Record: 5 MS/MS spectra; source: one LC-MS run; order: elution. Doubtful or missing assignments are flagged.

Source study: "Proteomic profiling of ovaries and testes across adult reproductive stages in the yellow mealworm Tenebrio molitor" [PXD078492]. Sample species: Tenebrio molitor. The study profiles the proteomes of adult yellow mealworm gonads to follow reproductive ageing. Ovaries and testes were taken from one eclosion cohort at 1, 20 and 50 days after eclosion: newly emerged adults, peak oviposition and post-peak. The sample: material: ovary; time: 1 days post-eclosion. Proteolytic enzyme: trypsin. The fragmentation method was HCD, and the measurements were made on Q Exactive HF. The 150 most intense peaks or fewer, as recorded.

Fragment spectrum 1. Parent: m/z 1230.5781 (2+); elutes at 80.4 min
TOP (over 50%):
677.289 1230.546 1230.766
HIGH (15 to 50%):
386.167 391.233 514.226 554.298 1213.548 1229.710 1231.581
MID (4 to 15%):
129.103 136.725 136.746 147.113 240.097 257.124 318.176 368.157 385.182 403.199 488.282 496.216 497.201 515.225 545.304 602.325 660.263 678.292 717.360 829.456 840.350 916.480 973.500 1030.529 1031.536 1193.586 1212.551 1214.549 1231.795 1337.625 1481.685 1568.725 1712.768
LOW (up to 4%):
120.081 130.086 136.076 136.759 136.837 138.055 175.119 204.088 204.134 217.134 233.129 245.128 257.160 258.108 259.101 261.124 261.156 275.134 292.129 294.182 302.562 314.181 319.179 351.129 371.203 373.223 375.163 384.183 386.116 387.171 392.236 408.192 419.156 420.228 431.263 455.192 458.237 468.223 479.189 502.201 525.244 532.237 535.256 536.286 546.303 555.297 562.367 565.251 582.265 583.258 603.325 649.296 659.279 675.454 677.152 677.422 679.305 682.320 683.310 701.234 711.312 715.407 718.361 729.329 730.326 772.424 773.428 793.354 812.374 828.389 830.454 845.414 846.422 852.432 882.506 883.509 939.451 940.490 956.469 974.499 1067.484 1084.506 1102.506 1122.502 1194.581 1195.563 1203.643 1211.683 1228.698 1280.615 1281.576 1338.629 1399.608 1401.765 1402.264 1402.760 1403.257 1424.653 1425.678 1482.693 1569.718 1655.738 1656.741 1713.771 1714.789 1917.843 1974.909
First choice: GGGIGGSGGFGSSGSGSYGGSGGLGGGLGGGK picked at isotope +1, probability 0.90
Explained intensity: 19%
Annotation: F immonium (120.081); y1-H2O (129.103); y1-NH3 (130.086); Y immonium (136.076); y1 (147.113); y2 (204.134); GGSG internal (259.101); y3 (261.156); FGS internal (292.129); y4 (318.176); y4 iso1 (319.179); y5 (431.263); b7-H2O (468.223); y6 (488.282); b8-H2O (525.244); y7 (545.304); y7 iso1 (546.303); b9-H2O (582.265); y8 (602.325); y8 iso1 (603.325); y9 (715.407); b10-H2O (729.329); b10-H2O iso1 (730.326); y10 (772.424); y10 iso1 (773.428); y21++ (828.389); y11 (829.456); y11 iso1 (830.454); y12 (916.480); y13-NH3 (956.469); y13 (973.500); y13 iso1 (974.499); y14 (1030.529); y14 iso1 (1031.536); b15 (1122.502); y15 (1193.586); y15 iso1 (1194.581); y16 (1280.615); y17 (1337.625); y17 iso1 (1338.629); y18 (1424.653); y19 (1481.685); y19 iso1 (1482.693); y20 (1568.725); y20 iso1 (1569.718); y21 (1655.738); y21 iso1 (1656.741); y22 (1712.768); y22 iso1 (1713.771); y22 iso2 (1714.789)

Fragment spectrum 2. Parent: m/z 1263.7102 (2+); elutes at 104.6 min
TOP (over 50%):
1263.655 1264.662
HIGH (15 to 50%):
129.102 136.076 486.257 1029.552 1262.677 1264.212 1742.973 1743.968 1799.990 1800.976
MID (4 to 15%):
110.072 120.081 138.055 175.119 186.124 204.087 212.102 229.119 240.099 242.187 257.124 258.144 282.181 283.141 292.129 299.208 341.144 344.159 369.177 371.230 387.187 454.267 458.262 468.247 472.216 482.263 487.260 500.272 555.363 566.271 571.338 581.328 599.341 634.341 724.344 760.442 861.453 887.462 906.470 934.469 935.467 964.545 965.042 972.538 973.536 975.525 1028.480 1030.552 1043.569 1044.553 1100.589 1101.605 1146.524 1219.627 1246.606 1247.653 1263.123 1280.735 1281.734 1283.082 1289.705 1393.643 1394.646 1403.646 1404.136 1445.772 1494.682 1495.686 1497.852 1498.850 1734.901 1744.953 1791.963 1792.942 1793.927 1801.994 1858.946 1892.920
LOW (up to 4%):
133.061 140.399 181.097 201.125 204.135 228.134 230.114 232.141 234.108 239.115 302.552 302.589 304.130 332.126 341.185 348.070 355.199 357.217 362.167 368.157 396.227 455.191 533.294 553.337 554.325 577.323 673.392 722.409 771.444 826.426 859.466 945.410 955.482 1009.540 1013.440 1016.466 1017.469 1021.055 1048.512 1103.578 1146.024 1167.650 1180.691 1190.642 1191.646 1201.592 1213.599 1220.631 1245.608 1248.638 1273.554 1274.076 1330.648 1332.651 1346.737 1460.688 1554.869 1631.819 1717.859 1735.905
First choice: VETGVLKPGTVVVFAPANITTE[Carbamidomethyl]VK, probability 0.65 / VETGVLKPGTVVVFAPANITTEVK[Carbamidomethyl], probability 0.05
The fragments leave the site open.
Annotation (top candidate): F immonium (120.081); y1-H2O (129.102); a2 (201.125); b2 (229.119); TGV internal (258.144); PAN internal (283.141); PGTV internal (355.199); b4-H2O (369.177); TGVL internal (371.230); b4 (387.187); PANI internal (396.227); PGTVV internal (454.267); a5 (458.262); b5-H2O (468.247); b5 (486.257); b5 iso1 (487.260); y4 (533.294); PGTVVV internal (553.337); b6-H2O (581.328); b6 (599.341); y5 (634.341); y7 (861.453); y18++ (964.545); y18++ iso1 (965.042); y9 (1029.552); y9 iso1 (1030.552); y10 (1100.589); b12 (1180.691); b23++ (1190.642); y11 (1247.653); y12 (1346.737); y13 (1445.772); b15 (1497.852); b15 iso1 (1498.850); y17 (1799.990)

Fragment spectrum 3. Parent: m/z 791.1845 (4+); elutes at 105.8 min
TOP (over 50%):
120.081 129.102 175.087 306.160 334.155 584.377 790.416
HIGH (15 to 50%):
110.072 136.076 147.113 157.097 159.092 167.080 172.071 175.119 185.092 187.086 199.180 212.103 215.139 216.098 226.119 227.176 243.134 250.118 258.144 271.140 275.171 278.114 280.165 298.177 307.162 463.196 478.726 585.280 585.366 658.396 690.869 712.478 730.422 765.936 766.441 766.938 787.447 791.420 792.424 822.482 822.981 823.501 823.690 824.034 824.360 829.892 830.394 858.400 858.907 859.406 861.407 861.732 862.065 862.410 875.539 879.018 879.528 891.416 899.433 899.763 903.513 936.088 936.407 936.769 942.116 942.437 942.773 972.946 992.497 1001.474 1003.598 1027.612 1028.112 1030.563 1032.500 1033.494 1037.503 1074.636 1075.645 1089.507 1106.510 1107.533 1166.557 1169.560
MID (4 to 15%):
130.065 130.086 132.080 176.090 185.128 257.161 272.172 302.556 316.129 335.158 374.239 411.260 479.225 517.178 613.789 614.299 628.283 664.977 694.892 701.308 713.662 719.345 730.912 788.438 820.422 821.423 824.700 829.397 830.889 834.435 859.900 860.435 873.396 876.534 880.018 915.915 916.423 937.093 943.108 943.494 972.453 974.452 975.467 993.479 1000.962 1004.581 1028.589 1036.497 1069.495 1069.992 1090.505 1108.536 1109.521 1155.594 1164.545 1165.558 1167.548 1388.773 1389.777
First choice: NYKPTDATTNPSLILAASNLAQYKPLVQK picked at isotope +2, probability 0.99
Explained intensity: 28%
Annotation: y1-H2O (129.102); y1-NH3 (130.086); Y immonium (136.076); y1 (147.113); a2 (250.118); y2-H2O (257.161); y2-NH3 (258.144); y2 (275.171); b2 (278.114); PSL-H2O internal (280.165); PSL internal (298.177); y3 (374.239); PSLI internal (411.260); y5 (584.377); y12++ (694.892); y6 (712.478); b6 (719.345); y13++ (730.422); y14++ (765.936); y14++ iso1 (766.441); y14++ iso2 (766.938); y15++ (822.482); y15++ iso1 (822.981); b8-H2O (873.396); y7 (875.539); y16++ (879.018); y16++ iso1 (879.528); b8 (891.416); b9-H2O (974.452); y8 (1003.598); y19++ (1027.612); y19++ iso1 (1028.112); y9 (1074.636); y9 iso1 (1075.645); b10 (1106.510); y12 (1388.773); y12 iso1 (1389.777)

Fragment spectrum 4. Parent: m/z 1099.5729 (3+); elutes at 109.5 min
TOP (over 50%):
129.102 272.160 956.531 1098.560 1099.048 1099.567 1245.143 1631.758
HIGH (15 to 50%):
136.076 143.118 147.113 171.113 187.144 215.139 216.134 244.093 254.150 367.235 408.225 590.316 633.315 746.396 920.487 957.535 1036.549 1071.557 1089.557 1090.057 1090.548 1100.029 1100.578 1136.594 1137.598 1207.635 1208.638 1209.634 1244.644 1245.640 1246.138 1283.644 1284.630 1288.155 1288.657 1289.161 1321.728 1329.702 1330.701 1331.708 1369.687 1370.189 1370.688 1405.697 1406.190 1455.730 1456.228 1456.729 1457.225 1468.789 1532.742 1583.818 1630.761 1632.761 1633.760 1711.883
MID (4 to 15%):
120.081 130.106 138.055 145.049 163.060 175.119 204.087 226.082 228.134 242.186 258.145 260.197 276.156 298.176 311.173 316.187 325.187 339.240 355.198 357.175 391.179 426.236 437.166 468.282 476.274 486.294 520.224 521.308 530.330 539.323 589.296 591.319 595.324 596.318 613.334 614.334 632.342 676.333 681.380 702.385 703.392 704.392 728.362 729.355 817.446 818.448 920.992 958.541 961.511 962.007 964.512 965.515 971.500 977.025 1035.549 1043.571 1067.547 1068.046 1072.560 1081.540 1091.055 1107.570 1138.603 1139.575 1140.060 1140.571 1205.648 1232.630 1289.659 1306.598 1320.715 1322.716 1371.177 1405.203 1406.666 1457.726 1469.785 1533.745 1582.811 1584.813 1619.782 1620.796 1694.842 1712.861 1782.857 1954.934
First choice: GITITAYSPLGSPDRPWAKPDDPLLLEDEK picked at isotope +2, probability 0.99
Explained intensity: 44%
Annotation: y1-H2O (129.102); y1-H2O iso1 (130.106); Y immonium (136.076); a2 (143.118); y1 (147.113); b2 (171.113); b3-H2O (254.150); y2-H2O (258.145); b3 (272.160); y2 (276.156); SPL internal (298.176); TIT internal (316.187); SPLG internal (355.198); b4-H2O (367.235); y3 (391.179); b5-H2O (468.282); b5 (486.294); y4 (520.224); b6-H2O (539.323); y5 (633.315); PLLLED internal (681.380); b7-H2O (702.385); b7-H2O iso1 (703.392); b7-H2O iso2 (704.392); y6 (746.396); y8 (956.531); y8 iso1 (957.535); y8 iso2 (958.541); y16++ (961.511); y16++ iso1 (962.007); y18++ (1067.547); y18++ iso1 (1068.046); y9 (1071.557); y9 iso1 (1072.560); y20++ (1139.575); y22++ (1244.644); y22++ iso1 (1245.143); y22++ iso2 (1245.640); y22++ iso3 (1246.138); y11 (1283.644); y23++ (1288.155); y23++ iso1 (1288.657); y23++ iso2 (1289.161); y23++ iso3 (1289.659); y24++ (1369.687); y24++ iso1 (1370.189); y24++ iso2 (1370.688); y25++ (1405.203); y25++ iso1 (1405.697); y25++ iso2 (1406.190); y26++ (1455.730); y26++ iso1 (1456.228); y26++ iso2 (1456.729); y26++ iso3 (1457.225)

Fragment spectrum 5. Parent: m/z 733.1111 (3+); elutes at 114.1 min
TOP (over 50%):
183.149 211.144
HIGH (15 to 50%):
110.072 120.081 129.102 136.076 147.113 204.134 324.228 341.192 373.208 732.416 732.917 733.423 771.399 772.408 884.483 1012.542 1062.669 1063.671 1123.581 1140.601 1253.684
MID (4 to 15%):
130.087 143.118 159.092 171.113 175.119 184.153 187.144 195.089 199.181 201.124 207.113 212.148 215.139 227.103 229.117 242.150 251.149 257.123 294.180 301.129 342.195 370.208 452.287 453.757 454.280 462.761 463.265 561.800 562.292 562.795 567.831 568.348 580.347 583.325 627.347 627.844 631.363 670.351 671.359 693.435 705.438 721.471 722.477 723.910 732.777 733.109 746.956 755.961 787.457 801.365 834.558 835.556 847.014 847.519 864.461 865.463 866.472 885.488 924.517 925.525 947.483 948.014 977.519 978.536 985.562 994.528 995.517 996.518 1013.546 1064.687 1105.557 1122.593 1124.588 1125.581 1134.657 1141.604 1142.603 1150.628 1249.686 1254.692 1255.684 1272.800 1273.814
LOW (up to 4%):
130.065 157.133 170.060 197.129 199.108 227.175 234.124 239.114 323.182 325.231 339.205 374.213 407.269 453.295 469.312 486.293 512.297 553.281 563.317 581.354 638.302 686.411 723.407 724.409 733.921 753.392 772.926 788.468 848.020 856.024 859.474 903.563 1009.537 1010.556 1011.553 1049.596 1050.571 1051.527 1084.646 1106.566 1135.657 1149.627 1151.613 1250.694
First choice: ALRPILGLIDPLHTLSLPEK picked at isotope +1, probability 0.99
Explained intensity: 25%
Annotation: H immonium (110.072); y1-H2O (129.102); y1-NH3 (130.087); y1 (147.113); a2 (157.133); PIL internal (324.228); PIL internal iso1 (325.231); y3 (373.208); y3 iso1 (374.213); y8-H2O++ (453.757); y8++ (462.761); y8++ iso1 (463.265); y4 (486.293); y10++ (567.831); y6 (686.411); b13++ (705.438); b7 (721.471); b7 iso1 (722.477); parent+++ (732.777); parent+++ iso1 (733.109); b14-H2O++ (746.956); b14++ (755.961); y7 (787.457); b8 (834.558); b8 iso1 (835.556); b16-H2O++ (847.014); b16-H2O++ iso1 (847.519); b16-H2O++ iso2 (848.020); b16++ (856.024); b17-H2O++ (903.563); y8 (924.517); y8 iso1 (925.525); b10 (1062.669); b10 iso1 (1063.671); y10 (1134.657); y10 iso1 (1135.657); y11 (1249.686); y11 iso1 (1250.694); b12 (1272.800); b12 iso1 (1273.814)